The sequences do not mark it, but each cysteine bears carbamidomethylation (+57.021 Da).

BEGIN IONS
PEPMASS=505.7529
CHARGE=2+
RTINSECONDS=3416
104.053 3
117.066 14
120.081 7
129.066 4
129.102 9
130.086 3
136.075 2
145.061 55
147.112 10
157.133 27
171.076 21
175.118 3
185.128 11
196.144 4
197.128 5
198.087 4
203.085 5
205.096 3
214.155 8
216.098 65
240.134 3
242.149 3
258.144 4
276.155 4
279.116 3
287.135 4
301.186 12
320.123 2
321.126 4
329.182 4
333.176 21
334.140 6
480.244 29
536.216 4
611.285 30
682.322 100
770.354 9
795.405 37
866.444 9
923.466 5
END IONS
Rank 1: SGAIAMFGEK (99%)
Mods: none | Calculated monoisotopic mass: 1009.4903 Da | Share of listed intensity explained: 87% | Cleavages seen: 9 of 9 | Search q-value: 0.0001
Peak annotations:
104.05	Imm-M
117.07	a2
120.08	Imm-F
129.07	int(GA)
129.10	y1-18
130.09	y1-17
145.06	b2
147.11	y1
157.13	int(AI-28)
185.13	int(AI)
198.09	b3-18
203.09	int(AM)
205.10	int(FG)
216.10	b3
242.15	int(GAI)
258.14	y2-18
276.16	y2
279.12	int(MF)
301.19	a4
329.18	b4
333.18	y3
334.14	int(FGE)
480.24	y4
611.29	y5
682.32	y6
795.41	y7
866.44	y8
923.47	y9

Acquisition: organism=Marchantia polymorpha. Sample conditions: run type: fraction series; material: thallus with rhizoids; pooled conditions: Tak-1, Tak-2, Mpfer-1, Mpmri-1; extract: strong cation exchange fractionation; fraction: SCX fraction 7. Proteolytic enzyme: trypsin. Instrument and fragmentation method: Q Exactive Plus, HCD.